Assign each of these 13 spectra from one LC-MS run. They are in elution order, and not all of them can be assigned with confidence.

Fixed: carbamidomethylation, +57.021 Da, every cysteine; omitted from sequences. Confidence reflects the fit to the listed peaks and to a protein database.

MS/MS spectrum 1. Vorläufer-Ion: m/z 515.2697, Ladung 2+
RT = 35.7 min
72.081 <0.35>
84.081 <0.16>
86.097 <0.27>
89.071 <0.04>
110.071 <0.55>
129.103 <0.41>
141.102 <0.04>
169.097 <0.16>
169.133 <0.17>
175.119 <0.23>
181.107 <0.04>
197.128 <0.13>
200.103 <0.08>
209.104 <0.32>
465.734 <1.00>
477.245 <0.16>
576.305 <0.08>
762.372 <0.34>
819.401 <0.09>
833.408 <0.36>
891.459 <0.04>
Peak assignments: 72.08: immonium V; 141.10: internal PA-CO; 169.10: internal PA; 169.13: a2; 175.12: y1; 197.13: b2; 465.73: y10++; 477.25: y5; 576.31: y6; 762.37: y8; 833.41: y9
Ranking:
- VPAGEVGSSAR | 99%
Chemical formula: C42H72N14O16; Organism: Pseudomonas putida; Stretches of unproven order: G4-E5, G7-A10

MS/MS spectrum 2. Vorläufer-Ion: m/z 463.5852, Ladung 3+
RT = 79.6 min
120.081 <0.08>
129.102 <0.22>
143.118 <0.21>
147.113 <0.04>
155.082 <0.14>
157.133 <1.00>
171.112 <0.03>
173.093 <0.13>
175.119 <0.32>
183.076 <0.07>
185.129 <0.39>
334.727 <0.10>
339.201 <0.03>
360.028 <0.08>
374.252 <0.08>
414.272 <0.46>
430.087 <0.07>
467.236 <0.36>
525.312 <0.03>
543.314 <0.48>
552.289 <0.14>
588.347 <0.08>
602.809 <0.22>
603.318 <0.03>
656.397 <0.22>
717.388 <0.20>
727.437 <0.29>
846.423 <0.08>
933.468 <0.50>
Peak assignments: 143.12: internal GI-CO; 157.13: a2; 171.11: internal GI; 175.12: y1; 185.13: b2; 374.25: y3; 467.24: y8++; 543.31: b6; 552.29: y10++; 588.35: y5; 602.81: y11++; 717.39: y6; 933.47: y8
Ranking:
- ALTGISEEDVAKR | 99%
Chemical formula: C58H101N17O22; Organism: Pseudomonas putida; Stretches of unproven order: A1-L2, G4-I5, D9-V10, A11-K12

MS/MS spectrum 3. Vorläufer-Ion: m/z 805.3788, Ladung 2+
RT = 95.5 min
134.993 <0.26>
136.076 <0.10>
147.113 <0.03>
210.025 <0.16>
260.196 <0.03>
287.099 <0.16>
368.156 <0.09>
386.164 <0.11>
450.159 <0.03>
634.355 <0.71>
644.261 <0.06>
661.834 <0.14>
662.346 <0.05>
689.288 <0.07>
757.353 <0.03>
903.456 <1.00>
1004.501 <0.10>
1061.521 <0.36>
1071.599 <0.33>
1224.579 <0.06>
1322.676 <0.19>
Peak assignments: 136.08: immonium Y; 147.11: y1; 260.20: y2; 287.10: internal GGGD; 368.16: b5-H2O; 386.16: b5; 634.36: y5; 644.26: internal PGDPNY; 689.29: b8-H2O; 903.46: y8; 1004.50: y9; 1061.52: y10; 1224.58: y11
Ranking:
- VGGGDYGTPGDPNYIK | 90%
Chemical formula: C71H104N18O25; Organism: Pseudomonas putida; Stretches of unproven order: V1-D5, P9-D11, P12-Y14

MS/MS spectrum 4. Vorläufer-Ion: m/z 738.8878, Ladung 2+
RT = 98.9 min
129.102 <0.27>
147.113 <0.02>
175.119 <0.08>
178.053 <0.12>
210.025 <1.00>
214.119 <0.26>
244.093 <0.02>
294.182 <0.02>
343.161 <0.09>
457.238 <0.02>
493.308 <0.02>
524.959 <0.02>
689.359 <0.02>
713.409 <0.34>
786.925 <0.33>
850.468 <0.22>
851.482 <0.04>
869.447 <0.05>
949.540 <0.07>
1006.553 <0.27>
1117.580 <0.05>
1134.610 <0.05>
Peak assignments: 129.10: y1-H2O; 147.11: y1; 214.12: b2; 294.18: y2; 343.16: b3; 493.31: y4; 689.36: y12++; 850.47: y7; 869.45: b8; 949.54: y8; 1006.55: y9; 1117.58: y10-NH3; 1134.61: y10
Ranking:
- VNEQGVIEDAKFK | 99%
Chemical formula: C65H105N17O22; Organism: Pseudomonas putida; Stretches of unproven order: I7-E8, A10-K11

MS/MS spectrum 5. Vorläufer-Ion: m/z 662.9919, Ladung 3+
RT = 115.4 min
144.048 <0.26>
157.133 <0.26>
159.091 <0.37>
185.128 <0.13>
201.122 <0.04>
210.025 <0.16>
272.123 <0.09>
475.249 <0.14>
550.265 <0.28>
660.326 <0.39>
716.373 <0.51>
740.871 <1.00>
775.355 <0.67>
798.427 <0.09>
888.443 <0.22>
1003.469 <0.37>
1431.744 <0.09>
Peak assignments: 159.09: immonium W; 475.25: y4; 550.27: b9++; 660.33: y6; 775.36: y7; 798.43: b7; 888.44: y8; 1003.47: y9
Ranking:
- HKIFNASWDIDGQAQEK | 90%
Chemical formula: C88H131N25O28; Organism: Pseudomonas putida; Stretches of unproven order: H1-S7, G12-Q13, A14-K17

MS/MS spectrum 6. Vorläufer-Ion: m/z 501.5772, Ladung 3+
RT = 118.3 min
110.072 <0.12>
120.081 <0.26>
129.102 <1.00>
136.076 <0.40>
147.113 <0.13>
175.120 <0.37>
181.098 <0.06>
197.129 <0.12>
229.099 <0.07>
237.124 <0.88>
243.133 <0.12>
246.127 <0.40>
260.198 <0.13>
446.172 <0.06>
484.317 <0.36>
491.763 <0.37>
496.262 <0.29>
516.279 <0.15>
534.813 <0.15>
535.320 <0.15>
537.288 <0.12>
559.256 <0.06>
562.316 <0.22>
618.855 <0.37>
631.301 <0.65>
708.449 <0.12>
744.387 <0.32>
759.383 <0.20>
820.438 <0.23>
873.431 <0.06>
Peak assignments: 129.10: y1-H2O; 147.11: y1; 446.17: b4; 516.28: y5; 559.26: b5; 631.30: y6; 744.39: y7; 873.43: y8
Ranking:
- CGVELAEIDQSGPK | 99%
Chemical formula: C62H103N17O24S; Organism: Pseudomonas putida; Stretches of unproven order: C1-E4, Q10-P13

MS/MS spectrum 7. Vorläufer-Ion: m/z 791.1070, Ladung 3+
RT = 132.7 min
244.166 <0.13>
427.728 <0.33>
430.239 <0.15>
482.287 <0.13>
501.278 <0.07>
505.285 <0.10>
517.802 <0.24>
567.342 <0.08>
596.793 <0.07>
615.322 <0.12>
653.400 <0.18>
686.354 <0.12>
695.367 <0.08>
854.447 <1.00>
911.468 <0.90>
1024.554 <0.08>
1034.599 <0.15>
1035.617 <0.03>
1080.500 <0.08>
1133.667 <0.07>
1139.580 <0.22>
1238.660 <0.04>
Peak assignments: 427.73: y9++; 430.24: y4; 482.29: b10++; 501.28: y5; 517.80: b11++; 567.34: b12++; 615.32: y6; 653.40: b6; 686.35: y7; 854.45: y9; 911.47: y10; 1024.55: y11; 1034.60: b11; 1133.67: b12; 1139.58: y12; 1238.66: y13
Ranking:
- TLNKPVPGGVAVVDLGPAANAPSAR | 99%
Chemical formula: C104H175N31O32; Organism: Pseudomonas putida; Stretches of unproven order: T1-V6, P7-V10, P17-A18, P22-R25

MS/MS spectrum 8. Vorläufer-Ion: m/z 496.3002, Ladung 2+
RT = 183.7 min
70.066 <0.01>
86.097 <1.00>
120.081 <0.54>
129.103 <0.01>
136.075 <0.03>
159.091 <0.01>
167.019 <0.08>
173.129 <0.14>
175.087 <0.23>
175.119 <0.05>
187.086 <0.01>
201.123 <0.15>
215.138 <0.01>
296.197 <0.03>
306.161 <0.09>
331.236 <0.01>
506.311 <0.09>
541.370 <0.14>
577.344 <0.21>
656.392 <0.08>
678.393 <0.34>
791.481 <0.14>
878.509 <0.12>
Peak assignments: 86.10: immonium L/I; 120.08: immonium F; 173.13: a2; 175.12: y1; 201.12: b2; 215.14: internal LT; 296.20: b3-H2O; 506.31: y4; 577.34: y5; 678.39: y6; 791.48: y7; 878.51: y8
Ranking:
- LSLTAALFR | 99%
Chemical formula: C46H78N12O12; Organism: Pseudomonas putida; Stretches of unproven order: A6-F8

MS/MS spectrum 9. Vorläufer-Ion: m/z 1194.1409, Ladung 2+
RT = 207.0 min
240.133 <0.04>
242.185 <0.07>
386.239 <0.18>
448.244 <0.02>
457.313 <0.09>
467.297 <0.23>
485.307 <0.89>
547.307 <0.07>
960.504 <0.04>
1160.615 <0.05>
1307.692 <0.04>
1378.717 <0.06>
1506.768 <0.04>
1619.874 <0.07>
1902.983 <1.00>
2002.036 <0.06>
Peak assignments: 240.13: b3-H2O; 242.19: internal LK; 386.24: b4; 448.24: y4; 457.31: a5; 467.30: b5-H2O; 485.31: b5; 547.31: y5; 960.50: y9; 1160.62: y11; 1307.69: y12; 1378.72: y13; 1506.77: y14; 1619.87: y15; 1902.98: y18; 2002.04: y19
Ranking:
- GSLKVPADIQAFSLNALDVEATK | 90%
Chemical formula: C106H175N27O35; Organism: Pseudomonas putida; Stretches of unproven order: G1-K4, P6-D8, S13-L14, N15-D18, E20-K23

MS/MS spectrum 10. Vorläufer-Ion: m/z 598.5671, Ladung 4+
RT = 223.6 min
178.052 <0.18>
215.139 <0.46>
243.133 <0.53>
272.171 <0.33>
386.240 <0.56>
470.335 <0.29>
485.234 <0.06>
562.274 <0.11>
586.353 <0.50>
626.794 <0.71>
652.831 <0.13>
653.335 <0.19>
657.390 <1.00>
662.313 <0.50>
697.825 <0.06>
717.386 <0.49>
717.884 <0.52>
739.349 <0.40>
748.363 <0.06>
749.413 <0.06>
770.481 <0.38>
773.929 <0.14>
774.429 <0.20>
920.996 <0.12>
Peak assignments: 215.14: a2; 243.13: b2; 386.24: y4; 562.27: b10++; 586.35: y6; 626.79: b11++; 657.39: y7; 662.31: b12++; 697.83: b13++; 770.48: y8
Ranking:
- IEAGKAYNFEEAANLLASLPAAK | 90%
Chemical formula: C108H171N27O34; Organism: Pseudomonas putida; Stretches of unproven order: I1-E2, A3-E10, N14-L15, S18-L19, P20-K23

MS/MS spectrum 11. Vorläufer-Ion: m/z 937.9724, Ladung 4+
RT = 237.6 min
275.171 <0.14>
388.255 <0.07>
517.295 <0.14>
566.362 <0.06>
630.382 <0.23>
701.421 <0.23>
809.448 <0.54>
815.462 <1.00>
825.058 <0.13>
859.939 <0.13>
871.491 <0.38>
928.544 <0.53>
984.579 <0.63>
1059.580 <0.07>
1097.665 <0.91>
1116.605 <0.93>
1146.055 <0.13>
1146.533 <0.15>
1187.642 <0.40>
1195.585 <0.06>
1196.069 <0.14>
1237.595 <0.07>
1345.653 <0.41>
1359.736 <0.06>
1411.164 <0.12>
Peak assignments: 275.17: y3; 388.26: y4; 517.30: y5; 630.38: y6; 701.42: y7; 815.46: y8; 928.54: y9; 1059.58: y10; 1116.61: y11; 1187.64: y12; 1195.59: b21++; 1237.60: b22-NH3++; 1345.65: b25++; 1359.74: y14; 1411.16: b26++
Ranking:
- TLIEQCDIPVFHDDQHGTAIVTAAGMINALEIAGK | 90%
Chemical formula: C163H262N44O53S2; Organism: Pseudomonas putida; Stretches of unproven order: T1-V21, T22-A23, A33-K35

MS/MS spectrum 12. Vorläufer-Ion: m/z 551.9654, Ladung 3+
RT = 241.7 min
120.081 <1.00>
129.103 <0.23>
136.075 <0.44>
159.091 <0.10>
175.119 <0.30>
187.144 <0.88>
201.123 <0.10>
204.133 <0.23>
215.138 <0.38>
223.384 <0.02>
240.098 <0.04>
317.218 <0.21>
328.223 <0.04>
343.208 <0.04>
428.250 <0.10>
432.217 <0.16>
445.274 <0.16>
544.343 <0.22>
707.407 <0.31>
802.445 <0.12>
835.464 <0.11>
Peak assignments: 120.08: immonium F; 129.10: y1-H2O; 136.08: immonium Y; 187.14: a2; 201.12: internal LS; 204.13: y2; 215.14: b2; 317.22: y3; 328.22: b3; 428.25: y4-NH3; 445.27: y4; 544.34: y5; 707.41: y6; 835.46: y7
Ranking:
- TLLSQFEQYVQLGK | 99%
Chemical formula: C76H120N18O23; Organism: Pseudomonas putida; Stretches of unproven order: T1-L2, S4-E7, G13-K14

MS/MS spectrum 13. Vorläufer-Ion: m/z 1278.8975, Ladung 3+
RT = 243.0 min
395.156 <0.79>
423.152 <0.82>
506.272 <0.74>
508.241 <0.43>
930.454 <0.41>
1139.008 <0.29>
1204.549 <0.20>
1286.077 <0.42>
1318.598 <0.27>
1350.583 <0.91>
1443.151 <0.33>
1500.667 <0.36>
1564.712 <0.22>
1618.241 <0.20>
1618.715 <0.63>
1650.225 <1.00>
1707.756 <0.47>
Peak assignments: 395.16: a4; 423.15: b4; 506.27: y4; 930.45: y17++; 1139.01: y20++; 1204.55: y21++; 1286.08: y22++; 1318.60: y23-CH4SO++; 1350.58: y23++; 1650.23: y29++
Ranking:
- GSDYIGDQDAIEYMCQEGPAAVFELDHM[Oxidation]GLPFSR | 60%
- something unlisted | 40%

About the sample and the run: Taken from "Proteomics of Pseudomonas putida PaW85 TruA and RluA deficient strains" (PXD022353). Sample source (organism): Pseudomonas putida KT2440. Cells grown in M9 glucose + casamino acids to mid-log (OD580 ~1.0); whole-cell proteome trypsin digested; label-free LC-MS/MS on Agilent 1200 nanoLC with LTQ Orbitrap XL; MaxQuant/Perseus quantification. Conditions of this sample: strain: PaW85 (KT2440 isogenic); material: whole cells; genotype: wild type; medium: M9 glucose + casamino acids; time: mid-log phase. Digestion protease: trypsin. The instrument used was LTQ Orbitrap XL.